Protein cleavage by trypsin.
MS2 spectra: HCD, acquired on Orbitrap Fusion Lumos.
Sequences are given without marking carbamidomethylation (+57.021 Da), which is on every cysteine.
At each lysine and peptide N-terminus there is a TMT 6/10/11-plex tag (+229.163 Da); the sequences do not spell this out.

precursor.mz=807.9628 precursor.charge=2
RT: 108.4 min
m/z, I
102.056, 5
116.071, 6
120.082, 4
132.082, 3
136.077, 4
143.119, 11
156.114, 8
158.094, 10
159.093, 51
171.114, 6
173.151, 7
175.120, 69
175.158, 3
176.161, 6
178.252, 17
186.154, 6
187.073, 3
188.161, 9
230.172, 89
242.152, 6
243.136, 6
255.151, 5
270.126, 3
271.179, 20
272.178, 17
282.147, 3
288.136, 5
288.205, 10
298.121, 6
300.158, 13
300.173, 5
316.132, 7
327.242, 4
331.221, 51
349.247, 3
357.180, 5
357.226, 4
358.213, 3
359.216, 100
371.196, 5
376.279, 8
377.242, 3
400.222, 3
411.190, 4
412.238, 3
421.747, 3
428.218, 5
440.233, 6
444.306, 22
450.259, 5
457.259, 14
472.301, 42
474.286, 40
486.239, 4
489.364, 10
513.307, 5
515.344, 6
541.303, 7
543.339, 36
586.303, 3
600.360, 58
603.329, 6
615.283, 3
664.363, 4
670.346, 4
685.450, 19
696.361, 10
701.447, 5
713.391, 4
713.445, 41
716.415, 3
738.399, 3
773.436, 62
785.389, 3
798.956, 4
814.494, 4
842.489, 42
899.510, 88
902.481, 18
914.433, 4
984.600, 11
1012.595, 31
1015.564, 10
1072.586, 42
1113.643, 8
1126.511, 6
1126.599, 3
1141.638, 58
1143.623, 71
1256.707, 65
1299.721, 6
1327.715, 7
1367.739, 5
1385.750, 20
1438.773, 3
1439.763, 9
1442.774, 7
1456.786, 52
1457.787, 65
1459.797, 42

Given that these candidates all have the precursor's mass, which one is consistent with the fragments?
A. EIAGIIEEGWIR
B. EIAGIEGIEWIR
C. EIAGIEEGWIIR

Answer: B
Series b and y, matched ions: 15 for A, 21 for B and 15 for C.

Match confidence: confident, 99%
Labelled peaks: y1 at 175.12; y2 at 288.21; y3 at 474.29; y4 at 603.33; y5 at 716.42; y6 at 773.44; y7 at 902.48; y8 at 1015.56; y9 at 1072.59; y10 at 1143.62; y11 at 1256.71; b1 at 359.22; b2 at 472.30; b3 at 543.34; b4 at 600.36; b5 at 713.45; b6 at 842.49; b7 at 899.51; b8 at 1012.60; b9 at 1141.64; b10 at 1327.72; y1-NH3 at 158.09; y2-NH3 at 271.18; y3-NH3 at 457.26; y4-NH3 at 586.30; y10-NH3 at 1126.60; a1 at 331.22; a2 at 444.31; a3 at 515.34; a5 at 685.45; a6 at 814.49; a8 at 984.60; a9 at 1113.64; a10 at 1299.72; precursor-H2O++ at 798.96; internal GI-CO at 143.12; internal GI at 171.11; internal EG at 187.07; internal IAG at 242.15; internal IE at 243.14; internal WI-CO at 272.18; internal GIE-H2O at 282.15; internal EW-CO at 288.14; internal EW-H2O at 298.12; internal GIE at 300.16; internal WI at 300.17; internal EW at 316.13; internal GIEG at 357.18; internal AGIE at 371.20; internal GIEW at 486.24; imm E at 102.06; imm W at 159.09; whole tag at 230.17